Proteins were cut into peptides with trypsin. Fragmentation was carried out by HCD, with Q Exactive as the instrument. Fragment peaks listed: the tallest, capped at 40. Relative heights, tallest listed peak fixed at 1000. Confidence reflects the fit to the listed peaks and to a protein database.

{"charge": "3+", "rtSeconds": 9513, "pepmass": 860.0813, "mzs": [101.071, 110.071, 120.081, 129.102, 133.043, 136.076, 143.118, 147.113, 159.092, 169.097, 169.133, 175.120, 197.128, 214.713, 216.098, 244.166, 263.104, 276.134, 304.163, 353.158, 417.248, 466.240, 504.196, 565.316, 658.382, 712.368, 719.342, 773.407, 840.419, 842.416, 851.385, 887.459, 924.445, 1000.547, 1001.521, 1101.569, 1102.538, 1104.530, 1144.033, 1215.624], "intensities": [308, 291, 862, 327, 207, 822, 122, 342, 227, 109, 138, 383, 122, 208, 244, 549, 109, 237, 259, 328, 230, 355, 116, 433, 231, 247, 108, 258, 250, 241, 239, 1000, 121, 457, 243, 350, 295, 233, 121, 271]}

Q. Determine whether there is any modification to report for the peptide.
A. Yes, it has carbamidomethylation on C10.

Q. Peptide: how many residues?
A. The peptide has 21 residues.

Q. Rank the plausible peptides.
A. TNHIVFQFDC(cam)TNTLNDQLLER [99%]

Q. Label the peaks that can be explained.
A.
175.12: y1
304.16: y2
417.25: y3
658.38: y5
773.41: y6
887.46: y7
1000.55: y8
1101.57: y9
1215.62: y10
216.10: b2
353.16: b3
466.24: b4
565.32: b5
712.37: b6
1102.54: b9
1104.53: y18-18^2+
263.10: internal-FD
276.13: internal-FQ
101.07: imm Q
110.07: imm H
120.08: imm F
133.04: imm C(cam)

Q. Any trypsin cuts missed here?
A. Missed sites: 0.

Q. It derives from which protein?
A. Coatomer subunit gamma (COPG2, A0A8V0XLV1, Gallus gallus), residues 636 to 656.

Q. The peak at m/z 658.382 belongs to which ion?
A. m/z 658.382 is y5: the last 5 residues (QLLER), charge 1+.